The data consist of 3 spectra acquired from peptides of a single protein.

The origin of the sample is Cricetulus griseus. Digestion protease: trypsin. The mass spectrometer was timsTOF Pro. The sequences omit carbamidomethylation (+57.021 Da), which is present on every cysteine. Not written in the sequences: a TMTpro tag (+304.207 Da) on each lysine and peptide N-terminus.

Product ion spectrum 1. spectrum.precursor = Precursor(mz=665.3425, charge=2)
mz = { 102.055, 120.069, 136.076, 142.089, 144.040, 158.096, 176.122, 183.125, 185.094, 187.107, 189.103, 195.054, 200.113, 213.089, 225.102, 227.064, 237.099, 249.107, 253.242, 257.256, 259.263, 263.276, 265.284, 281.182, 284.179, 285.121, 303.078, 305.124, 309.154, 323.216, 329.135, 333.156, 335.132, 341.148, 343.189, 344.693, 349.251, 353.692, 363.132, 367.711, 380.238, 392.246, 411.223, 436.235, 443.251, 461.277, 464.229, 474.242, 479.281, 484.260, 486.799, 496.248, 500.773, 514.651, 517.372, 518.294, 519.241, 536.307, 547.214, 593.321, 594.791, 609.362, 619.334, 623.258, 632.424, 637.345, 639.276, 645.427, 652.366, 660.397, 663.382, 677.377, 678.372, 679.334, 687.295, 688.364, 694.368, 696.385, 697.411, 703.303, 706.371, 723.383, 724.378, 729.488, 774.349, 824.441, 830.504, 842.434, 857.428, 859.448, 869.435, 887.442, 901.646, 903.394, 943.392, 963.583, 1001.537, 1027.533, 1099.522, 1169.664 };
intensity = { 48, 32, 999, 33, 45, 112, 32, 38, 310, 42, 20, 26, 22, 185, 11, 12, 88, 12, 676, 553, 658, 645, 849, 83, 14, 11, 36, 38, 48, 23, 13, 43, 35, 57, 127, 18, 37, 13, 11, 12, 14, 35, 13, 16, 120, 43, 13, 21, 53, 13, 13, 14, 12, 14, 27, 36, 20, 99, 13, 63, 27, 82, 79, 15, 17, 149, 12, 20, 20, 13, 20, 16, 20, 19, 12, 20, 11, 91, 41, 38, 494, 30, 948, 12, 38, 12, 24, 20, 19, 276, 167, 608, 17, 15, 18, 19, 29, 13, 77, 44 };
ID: SSGTSYPDVL
Match probability: 99%
Annotation: y4 at 443.25 | b1 at 392.25 | b2 at 479.28 | b3 at 536.31 | b4 at 637.35 | b5 at 724.38 | b6 at 887.44 | b8 at 1099.52 | b3-H2O at 518.29 | b4-H2O at 619.33 | b5-H2O at 706.37 | b6-H2O at 869.44 | a5 at 696.39 | a6 at 859.45 | imm Y at 136.08

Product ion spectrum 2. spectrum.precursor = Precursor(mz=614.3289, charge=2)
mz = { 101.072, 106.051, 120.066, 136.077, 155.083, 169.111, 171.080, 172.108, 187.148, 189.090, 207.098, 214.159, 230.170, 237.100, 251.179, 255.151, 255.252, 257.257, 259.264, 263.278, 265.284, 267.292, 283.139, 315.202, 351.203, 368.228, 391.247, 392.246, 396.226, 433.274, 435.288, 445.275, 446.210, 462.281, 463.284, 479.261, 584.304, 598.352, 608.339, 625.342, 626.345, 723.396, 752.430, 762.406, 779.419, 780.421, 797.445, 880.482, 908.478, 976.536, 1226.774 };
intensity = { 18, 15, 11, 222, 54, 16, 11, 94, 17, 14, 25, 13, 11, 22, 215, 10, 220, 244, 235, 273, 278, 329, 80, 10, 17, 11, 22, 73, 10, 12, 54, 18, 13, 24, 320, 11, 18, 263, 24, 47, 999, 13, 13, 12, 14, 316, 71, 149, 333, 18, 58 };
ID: SAYPGQITS
Match probability: 99%
Annotation: y1 at 106.05 | y2 at 207.10 | b1 at 392.25 | b2 at 463.28 | b3 at 626.35 | b4 at 723.40 | b5 at 780.42 | b6 at 908.48 | y2-H2O at 189.09 | y6-H2O at 584.30 | b2-H2O at 445.28 | b3-H2O at 608.34 | b5-H2O at 762.41 | a2 at 435.29 | a3 at 598.35 | a5 at 752.43 | a6 at 880.48 | int(PG) at 155.08 | int(PGQ) at 283.14 | int(PGQI) at 396.23 | imm Q at 101.07 | imm Y at 136.08

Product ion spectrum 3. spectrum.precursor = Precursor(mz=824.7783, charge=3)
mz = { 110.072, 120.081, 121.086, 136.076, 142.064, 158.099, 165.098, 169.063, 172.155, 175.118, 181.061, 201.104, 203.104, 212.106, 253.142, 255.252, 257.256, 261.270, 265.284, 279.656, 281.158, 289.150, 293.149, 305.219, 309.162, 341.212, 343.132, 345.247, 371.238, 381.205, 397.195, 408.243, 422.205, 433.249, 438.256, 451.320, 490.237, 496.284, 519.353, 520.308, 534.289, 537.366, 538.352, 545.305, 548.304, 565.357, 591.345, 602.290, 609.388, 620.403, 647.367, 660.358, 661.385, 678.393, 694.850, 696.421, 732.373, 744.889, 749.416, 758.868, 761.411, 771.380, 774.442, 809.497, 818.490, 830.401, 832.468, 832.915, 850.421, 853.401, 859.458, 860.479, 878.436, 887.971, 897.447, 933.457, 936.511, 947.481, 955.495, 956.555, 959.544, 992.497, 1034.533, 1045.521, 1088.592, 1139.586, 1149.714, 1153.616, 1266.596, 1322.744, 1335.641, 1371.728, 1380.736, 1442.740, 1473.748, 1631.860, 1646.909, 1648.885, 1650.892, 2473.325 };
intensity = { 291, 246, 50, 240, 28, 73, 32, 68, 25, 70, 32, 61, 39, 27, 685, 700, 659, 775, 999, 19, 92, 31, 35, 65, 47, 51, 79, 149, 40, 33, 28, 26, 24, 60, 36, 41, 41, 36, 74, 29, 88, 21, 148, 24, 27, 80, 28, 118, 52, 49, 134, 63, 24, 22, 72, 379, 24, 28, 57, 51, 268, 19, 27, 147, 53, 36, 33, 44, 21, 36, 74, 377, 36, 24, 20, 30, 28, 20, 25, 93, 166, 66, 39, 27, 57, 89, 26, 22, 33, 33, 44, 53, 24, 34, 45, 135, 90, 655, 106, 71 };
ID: DNINVVEGNEQFISASK
Match probability: 99%
Annotation: y1 at 451.32 | y2 at 538.35 | y3 at 609.39 | y4 at 696.42 | y5 at 809.50 | b2 at 534.29 | b3 at 647.37 | b4 at 761.41 | b5 at 860.48 | b6 at 959.54 | b7 at 1088.59 | imm F at 120.08 | imm F isotope at 121.09

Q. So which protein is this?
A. Serine protease 1 (PRSS1, P00760, Bos taurus).

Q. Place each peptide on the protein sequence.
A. DNINVVEGNEQFISASK (76-92), SSGTSYPDVL (149-158), SAYPGQITS (173-181).

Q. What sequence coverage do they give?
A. 36/246 residues (15%).